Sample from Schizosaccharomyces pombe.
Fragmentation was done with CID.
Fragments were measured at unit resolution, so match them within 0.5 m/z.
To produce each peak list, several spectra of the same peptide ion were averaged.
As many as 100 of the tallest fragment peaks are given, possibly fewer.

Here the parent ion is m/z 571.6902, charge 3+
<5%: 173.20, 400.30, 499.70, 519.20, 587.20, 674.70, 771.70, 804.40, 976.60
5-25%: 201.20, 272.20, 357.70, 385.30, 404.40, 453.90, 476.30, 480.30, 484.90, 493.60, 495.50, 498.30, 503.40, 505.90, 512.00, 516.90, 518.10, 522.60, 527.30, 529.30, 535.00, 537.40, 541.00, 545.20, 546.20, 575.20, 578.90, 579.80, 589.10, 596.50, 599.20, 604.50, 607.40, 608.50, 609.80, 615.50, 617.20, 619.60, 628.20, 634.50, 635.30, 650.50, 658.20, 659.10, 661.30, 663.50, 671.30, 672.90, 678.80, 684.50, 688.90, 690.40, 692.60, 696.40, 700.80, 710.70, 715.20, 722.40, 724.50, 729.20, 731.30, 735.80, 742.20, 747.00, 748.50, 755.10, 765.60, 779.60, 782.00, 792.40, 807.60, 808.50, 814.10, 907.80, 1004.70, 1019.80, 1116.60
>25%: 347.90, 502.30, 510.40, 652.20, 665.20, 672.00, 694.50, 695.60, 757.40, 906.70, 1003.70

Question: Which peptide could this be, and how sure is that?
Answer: SLALIVLPVLPVYTSK
Estimated confidence: 0.99
Alternatives: none

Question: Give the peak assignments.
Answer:
- a2, 173.20
- b2, 201.20
- b3, 272.20
- y6++, 347.90
- b4, 385.30
- b8++ or y7++, 404.40
- y8++ or b9++, 453.90
- y4-H2O, 480.30
- y4, 498.30
- y9++, 502.30
- b10++, 510.40
- y11++ or b12++, 608.50
- y12++, 665.20
- b7-H2O, 692.60
- y6, 694.50
- b7, 710.70
- y14++, 757.40
- y7 or b8, 807.60
- b9 or y8, 906.70
- y9, 1003.70
- y9 isotope, 1004.70
- b10, 1019.80